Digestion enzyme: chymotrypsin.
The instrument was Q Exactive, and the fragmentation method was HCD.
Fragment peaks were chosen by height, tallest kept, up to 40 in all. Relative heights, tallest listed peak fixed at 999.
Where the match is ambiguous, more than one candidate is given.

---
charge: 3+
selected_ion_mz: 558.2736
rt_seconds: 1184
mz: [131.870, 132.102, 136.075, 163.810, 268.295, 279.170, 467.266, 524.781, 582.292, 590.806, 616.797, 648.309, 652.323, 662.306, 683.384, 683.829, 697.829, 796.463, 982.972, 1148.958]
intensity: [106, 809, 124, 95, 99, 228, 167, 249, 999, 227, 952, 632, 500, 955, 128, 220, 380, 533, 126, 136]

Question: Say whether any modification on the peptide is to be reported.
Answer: Yes, specifically carbamidomethylation on C11.

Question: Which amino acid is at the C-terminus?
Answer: L/I (leucine or isoleucine).

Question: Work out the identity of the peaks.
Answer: 132.102: y1 | 279.170: y2 | 467.266: b8^2 | 524.781: b9^2 | 582.292: b10^2 | 662.306: b11^2 | 683.384: b6 | 697.829: b12^2 | 796.463: b7

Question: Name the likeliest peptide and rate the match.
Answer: ERVANILHDDC(cam)AFL
Reliability: firm, 99%

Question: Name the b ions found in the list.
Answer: b6, b7, b8, b9, b10, b11 and b12.

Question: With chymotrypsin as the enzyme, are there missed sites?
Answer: The sequence shows 2: after L7 and F13.

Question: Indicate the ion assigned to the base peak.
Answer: m/z 582.292 is identified as b10^2, representing the first 10 residues (ERVANILHDD), charge 2+.